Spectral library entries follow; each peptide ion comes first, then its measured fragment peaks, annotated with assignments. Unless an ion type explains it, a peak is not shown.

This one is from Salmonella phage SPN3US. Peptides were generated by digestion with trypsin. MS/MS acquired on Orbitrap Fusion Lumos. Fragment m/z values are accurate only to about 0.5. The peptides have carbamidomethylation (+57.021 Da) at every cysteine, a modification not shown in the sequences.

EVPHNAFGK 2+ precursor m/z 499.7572
129.2|248 "y1-H2O"
147.1|133 "y1"
186.2|81 "y2-H2O"
201.2|616 "a2"
204.1|147 "y2"
211.1|47 "b2-H2O"
229.2|83 "b2"
337.2|288 "y6(2+)"
351.2|101 "y3"
385.7|999 "y7(2+)"
422.2|55 "y4"
490.9|157 "precursor-H2O(2+)"
536.2|261 "y5"
673.3|183 "y6"
752.3|49 "y7-H2O"
770.4|397 "y7"
771.4|50 "y7 M+1"
P(correct): 0.99